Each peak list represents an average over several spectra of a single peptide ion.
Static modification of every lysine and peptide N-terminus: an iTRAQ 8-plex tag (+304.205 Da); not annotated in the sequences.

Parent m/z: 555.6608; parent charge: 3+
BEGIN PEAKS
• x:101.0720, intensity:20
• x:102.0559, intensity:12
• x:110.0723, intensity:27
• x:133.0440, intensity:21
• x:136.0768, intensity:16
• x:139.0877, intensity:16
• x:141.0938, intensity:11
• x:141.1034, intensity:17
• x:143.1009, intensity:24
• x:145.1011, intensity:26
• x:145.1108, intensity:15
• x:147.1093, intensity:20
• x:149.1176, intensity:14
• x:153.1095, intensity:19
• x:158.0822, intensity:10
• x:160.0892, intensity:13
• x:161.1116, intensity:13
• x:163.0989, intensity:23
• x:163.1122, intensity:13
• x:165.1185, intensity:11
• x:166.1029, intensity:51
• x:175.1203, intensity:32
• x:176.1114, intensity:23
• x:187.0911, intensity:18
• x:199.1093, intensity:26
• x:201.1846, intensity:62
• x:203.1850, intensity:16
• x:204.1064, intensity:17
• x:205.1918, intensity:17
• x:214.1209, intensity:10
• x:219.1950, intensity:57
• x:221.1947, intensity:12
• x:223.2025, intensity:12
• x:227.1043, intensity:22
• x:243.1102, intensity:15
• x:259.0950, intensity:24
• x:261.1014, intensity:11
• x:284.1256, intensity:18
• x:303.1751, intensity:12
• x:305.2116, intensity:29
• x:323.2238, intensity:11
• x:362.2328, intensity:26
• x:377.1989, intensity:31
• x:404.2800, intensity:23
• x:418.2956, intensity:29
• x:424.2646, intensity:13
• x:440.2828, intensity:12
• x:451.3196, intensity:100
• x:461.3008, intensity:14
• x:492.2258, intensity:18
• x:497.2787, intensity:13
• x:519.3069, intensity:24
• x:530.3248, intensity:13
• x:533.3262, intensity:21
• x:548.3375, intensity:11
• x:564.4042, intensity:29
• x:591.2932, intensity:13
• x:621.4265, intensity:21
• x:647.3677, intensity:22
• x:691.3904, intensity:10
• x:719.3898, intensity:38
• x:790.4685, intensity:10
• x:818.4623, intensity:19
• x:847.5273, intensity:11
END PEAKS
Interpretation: IN[Deamidated]GEVPEGLK (near certain, 99%)
Chemical formula: C60[13C]14H125N17[15N]2O23
Protein: Chaperone protein ClpB (clpB, P63284)
Species: Escherichia coli
Order not shown by the fragments: G3-E4, P6-E7
Marked peaks:
m/z 451.32: y1
m/z 564.40: y2
m/z 621.43: y3
m/z 847.53: y5
m/z 424.26: y5^2+
m/z 418.30: b1
m/z 533.33: b2
m/z 719.39: b4
m/z 818.46: b5
m/z 691.39: a4
m/z 790.47: a5
m/z 284.13: int. PEG
m/z 102.06: immonium E
m/z 305.21: whole tag

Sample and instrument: The material is from Escherichia coli. Method used for fragmentation: HCD.